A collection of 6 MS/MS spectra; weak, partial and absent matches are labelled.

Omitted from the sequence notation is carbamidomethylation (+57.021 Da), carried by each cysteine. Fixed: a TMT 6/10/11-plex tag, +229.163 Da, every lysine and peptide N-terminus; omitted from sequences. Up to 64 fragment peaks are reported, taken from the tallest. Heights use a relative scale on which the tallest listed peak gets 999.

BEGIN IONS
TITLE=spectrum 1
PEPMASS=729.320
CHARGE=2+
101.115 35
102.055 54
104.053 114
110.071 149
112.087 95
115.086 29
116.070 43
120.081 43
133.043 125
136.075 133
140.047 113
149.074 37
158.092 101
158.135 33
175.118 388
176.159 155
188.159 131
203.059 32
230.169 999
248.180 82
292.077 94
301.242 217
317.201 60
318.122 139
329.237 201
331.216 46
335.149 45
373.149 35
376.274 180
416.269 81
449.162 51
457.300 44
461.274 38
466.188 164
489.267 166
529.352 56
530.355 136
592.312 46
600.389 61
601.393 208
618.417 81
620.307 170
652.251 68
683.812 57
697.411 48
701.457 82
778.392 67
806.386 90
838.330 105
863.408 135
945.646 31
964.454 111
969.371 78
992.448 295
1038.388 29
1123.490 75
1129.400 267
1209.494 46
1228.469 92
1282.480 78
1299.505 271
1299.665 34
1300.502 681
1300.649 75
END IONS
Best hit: VCMWGEMCR, 0.99
Fragment ions:
E immonium: 102.055
M immonium: 104.053
R-NH3 immonium: 112.087
C(cam) immonium: 133.043
y1-NH3: 158.092
y1: 175.118
tag ion: 230.169
a1: 301.242
y2-NH3: 318.122
b1: 329.237
y2: 335.149
int(WGE): 373.149
y3-NH3: 449.162
a2: 461.274
y3: 466.188
b2: 489.267
a3: 592.312
b3: 620.307
y5: 652.251
a4: 778.392
b4: 806.386
y6: 838.330
b5: 863.408
a6: 964.454
y7: 969.371
b6: 992.448
b7: 1123.490
y8: 1129.400

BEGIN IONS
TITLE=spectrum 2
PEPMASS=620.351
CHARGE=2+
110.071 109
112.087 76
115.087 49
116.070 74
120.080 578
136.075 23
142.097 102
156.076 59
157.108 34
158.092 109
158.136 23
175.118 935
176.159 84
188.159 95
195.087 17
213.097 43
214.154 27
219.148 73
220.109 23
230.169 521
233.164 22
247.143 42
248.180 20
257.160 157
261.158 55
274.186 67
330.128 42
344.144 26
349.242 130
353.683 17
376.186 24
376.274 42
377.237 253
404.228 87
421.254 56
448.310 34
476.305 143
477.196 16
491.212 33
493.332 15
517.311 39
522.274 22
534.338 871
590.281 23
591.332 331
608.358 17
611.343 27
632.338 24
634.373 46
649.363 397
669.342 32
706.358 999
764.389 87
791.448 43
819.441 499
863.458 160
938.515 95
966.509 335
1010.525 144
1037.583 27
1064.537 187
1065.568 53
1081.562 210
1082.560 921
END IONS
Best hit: FVDDLFVR, 0.99
Fragment ions:
R-NH3 immonium: 112.087
F immonium: 120.080
y1-H2O: 157.108
y1-NH3: 158.092
y1: 175.118
int(FV-CO): 219.148
tag ion: 230.169
int(LF-CO): 233.164
int(FV): 247.143
y2-NH3: 257.160
int(LF): 261.158
y2: 274.186
int(VDD): 330.128
int(DDL): 344.144
a1: 349.242
int(DLF): 376.186
b1: 377.237
y3-NH3: 404.228
y3: 421.254
a2: 448.310
b2: 476.305
int(DDLF): 491.212
y4-NH3: 517.311
y4: 534.338
b3: 591.332
precursor-H2O++: 611.343
y5-NH3: 632.338
y5: 649.363
b4: 706.358
y6: 764.389
a5: 791.448
b5: 819.441
y7: 863.458
a6: 938.515
b6: 966.509
a7: 1037.583
b7: 1065.568

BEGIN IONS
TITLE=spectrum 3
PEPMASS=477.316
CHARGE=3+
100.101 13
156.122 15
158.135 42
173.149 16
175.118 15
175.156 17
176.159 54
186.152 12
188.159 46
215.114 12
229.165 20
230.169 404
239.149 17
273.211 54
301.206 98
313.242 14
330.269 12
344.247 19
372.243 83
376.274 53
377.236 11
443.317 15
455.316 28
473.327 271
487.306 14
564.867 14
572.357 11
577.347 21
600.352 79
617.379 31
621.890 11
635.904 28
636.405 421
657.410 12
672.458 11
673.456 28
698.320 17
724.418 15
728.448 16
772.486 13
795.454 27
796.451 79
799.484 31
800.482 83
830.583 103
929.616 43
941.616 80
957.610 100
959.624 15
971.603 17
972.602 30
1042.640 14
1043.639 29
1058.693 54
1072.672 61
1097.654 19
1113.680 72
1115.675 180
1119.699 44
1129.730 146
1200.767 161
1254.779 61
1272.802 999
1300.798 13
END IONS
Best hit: AAVEKPK, 0.99
Fragment ions:
tag ion: 230.169
a1: 273.211
b1: 301.206
a2: 344.247
b2: 372.243
y1: 376.274
a3: 443.317
y2-H2O: 455.316
y2: 473.327
a4: 572.357
b4: 600.352
int(AVEK): 657.410
y3: 830.583
a5: 929.616
y4-H2O: 941.616
b5: 957.610
y4: 959.624
y5: 1058.693
y6: 1129.730

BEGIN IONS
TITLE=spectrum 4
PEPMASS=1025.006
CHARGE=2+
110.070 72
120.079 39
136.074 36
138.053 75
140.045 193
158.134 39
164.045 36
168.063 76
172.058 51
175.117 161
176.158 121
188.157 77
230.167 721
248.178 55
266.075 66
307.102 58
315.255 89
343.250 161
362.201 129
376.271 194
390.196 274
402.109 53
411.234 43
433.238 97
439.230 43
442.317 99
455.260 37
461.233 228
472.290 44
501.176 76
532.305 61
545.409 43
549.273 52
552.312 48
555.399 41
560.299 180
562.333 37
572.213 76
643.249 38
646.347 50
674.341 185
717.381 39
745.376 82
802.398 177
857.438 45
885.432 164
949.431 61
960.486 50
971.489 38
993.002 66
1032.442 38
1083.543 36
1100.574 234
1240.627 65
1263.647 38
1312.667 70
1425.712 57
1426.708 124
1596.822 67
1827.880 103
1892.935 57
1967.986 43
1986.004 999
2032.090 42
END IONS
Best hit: CAVNAGM[+15.9949]PPPFITWSR, 0.99
Fragment ions:
F immonium: 120.079
y1: 175.117
tag ion: 230.167
a1: 362.201
b1: 390.196
a2: 433.238
int(PPPF): 439.230
int(PPFI): 455.260
b2: 461.233
a3: 532.305
y4: 549.273
int(PPPFI): 552.312
b3: 560.299
a4: 646.347
b4: 674.341
a5: 717.381
b5: 745.376
b6: 802.398
b7-CH4SO: 885.432
b7: 949.431
precursor-CH4SO++: 993.002
y9-NH3: 1083.543
y9: 1100.574
y11-CH4SO: 1240.627
y13-CH4SO: 1425.712

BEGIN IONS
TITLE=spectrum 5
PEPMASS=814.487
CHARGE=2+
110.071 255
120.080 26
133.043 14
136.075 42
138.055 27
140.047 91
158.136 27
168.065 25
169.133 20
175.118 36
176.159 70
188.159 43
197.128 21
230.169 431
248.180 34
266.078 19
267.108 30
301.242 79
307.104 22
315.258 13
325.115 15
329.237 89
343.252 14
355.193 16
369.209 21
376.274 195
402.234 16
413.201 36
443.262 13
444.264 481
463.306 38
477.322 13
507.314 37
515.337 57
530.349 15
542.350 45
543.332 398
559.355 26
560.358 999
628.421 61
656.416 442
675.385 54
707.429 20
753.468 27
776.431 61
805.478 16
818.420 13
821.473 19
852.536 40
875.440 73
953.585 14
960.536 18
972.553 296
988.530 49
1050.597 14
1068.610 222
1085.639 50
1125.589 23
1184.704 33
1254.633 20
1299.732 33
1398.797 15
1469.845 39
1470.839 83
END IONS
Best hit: VDVLPVTDPSK, 0.99
Fragment ions:
int(PV-CO): 169.133
int(PV): 197.128
tag ion: 230.169
a1: 301.242
b1: 329.237
y1: 376.274
int(PVTD): 413.201
b2: 444.264
y2: 463.306
a3: 515.337
y3-H2O: 542.350
b3: 543.332
y3: 560.358
a4: 628.421
b4: 656.416
y4: 675.385
b5: 753.468
y5: 776.431
precursor-H2O++: 805.478
b6: 852.536
b7: 953.585
y7: 972.553
b8-H2O: 1050.597
b8: 1068.610
y8: 1085.639
y9: 1184.704
y10: 1299.732

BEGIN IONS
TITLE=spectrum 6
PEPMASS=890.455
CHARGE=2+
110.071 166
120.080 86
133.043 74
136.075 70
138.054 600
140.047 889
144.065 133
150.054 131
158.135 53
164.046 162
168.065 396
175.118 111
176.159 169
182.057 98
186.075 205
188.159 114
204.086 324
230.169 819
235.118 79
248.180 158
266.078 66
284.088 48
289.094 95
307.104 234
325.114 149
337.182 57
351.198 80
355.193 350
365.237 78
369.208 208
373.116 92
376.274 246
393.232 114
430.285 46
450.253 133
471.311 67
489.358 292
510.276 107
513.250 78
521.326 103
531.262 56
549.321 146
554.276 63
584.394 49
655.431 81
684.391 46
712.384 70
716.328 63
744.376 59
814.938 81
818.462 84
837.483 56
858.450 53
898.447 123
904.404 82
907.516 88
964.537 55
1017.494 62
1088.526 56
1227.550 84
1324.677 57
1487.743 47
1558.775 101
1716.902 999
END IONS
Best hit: YGVYADMM[+15.9949]DLK, 0.55; else YGVYADM[+15.9949]MDLK, 0.35
Fragment ions under the best match:
Y immonium: 136.075
tag ion: 230.169
a1: 365.237
y1: 376.274
b1: 393.232
b2: 450.253
y2: 489.358
a3: 521.326
b3: 549.321
a4: 684.391
b4: 712.384
y5-CH4SO: 818.462
precursor-CH4SO++: 858.450
b6: 898.447
b9-CH4SO: 1227.550

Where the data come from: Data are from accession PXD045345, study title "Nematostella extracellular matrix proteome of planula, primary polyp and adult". Sample organism: Nematostella vectensis. Digestion was done with trypsin. Instrument | Q Exactive.